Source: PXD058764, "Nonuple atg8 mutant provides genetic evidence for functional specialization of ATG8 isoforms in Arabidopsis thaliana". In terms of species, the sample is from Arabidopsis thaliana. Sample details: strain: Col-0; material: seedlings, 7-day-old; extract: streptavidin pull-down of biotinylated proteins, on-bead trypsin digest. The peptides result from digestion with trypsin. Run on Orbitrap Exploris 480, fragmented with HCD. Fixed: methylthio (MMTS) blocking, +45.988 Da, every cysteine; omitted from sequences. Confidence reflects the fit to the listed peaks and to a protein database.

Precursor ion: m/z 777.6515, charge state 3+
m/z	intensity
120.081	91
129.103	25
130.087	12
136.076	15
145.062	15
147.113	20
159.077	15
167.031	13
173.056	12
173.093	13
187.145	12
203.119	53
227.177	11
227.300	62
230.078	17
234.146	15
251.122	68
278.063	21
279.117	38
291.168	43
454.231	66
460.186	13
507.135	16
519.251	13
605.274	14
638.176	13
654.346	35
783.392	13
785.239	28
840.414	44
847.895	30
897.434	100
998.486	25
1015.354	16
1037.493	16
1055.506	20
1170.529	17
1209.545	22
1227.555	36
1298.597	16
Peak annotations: y1 +K = 147.113, y2 +S = 234.146, y3 +G = 291.168, y4 +Y = 454.231, y6 +SI = 654.346, y7 +E = 783.392, y8 +G = 840.414, y9 +G = 897.434, y10 +T = 998.486, y11 +G = 1055.506, y12 +N[Deamidated] = 1170.529, y13 +G = 1227.555, y14 +A = 1298.597, b2 +FM = 279.117, b7 = 785.239, y1-H2O = 129.103, y1-NH3 = 130.087, y11-H2O = 1037.493, y11-H2O++ = 519.251, y13-H2O = 1209.545, y13-H2O++ = 605.274, b9-H2O = 1015.354, a2 = 251.122, int GS = 145.062, int GT = 159.077, int GD = 173.056, int TA = 173.093, int GGD = 230.078, int CQ = 278.063, immonium F = 120.081, immonium Y = 136.076
Proposed peptide: FMCQGGDFTAGN[Deamidated]GTGGESIYGSK [near certain]
PTMs: deamidation on N12
Elemental formula: C97H143N25O36S3
Precursor mass error: +1.6 ppm
Backbone bonds with an ion: 15 of 22
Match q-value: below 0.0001